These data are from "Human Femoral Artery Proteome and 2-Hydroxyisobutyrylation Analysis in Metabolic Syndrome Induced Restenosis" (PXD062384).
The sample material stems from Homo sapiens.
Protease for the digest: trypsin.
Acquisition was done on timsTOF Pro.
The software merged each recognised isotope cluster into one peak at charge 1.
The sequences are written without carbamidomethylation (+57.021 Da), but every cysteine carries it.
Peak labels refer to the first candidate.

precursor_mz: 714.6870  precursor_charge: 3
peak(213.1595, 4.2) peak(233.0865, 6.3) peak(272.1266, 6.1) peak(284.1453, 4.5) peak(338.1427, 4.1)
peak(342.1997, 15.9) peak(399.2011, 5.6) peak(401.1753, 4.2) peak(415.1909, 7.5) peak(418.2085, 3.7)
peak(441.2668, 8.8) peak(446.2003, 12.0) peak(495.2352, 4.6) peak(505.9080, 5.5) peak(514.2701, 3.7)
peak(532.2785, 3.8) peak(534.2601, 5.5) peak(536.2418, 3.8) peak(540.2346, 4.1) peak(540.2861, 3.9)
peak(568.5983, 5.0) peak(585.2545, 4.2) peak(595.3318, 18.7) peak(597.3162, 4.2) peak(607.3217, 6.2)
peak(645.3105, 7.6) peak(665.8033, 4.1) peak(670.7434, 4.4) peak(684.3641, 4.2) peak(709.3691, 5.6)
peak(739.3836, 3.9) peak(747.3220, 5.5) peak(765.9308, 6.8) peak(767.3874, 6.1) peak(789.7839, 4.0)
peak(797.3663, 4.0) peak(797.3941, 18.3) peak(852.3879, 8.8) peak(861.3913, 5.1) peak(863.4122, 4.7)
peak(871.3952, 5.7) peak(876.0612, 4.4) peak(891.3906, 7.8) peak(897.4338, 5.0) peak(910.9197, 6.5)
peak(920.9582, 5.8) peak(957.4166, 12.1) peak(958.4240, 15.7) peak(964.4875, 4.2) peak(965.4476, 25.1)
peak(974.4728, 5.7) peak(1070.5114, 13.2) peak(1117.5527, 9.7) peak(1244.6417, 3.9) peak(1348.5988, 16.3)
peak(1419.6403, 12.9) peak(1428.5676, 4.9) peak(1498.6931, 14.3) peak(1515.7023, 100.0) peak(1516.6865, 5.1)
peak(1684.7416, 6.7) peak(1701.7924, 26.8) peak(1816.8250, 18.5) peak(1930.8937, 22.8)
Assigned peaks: y5 = 595.3318; y7 +DS = 797.3941; y7^2+ = 399.2011; y8 +C = 957.4166; y9 +L = 1070.5114; y13 = 1515.7023; y14 +W = 1701.7924; y15 +D = 1816.8250; y16^2+ +I = 965.4476; b2 +VL = 213.1595; b4 +ID = 441.2668; y11-NH3^2+ = 665.8033; y13-NH3 = 1498.6931; y14-NH3 = 1684.7416; int. SPS = 272.1266
Peptide call: VLIDWPANYLCDSPSHVR
Confidence: 0.90
Modifications: only the fixed ones; Molecular formula: C96H144N26O28S; Mass error: +1.3 ppm; Share of listed intensity explained: 47%; Bonds covered: 8 of 17; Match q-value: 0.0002; Protein: Toll-like receptor 2 (TLR2, O60603); Taxon: Homo sapiens; Order taken from the database: V1-L2, P6-Y9, D12-S13, P14-R18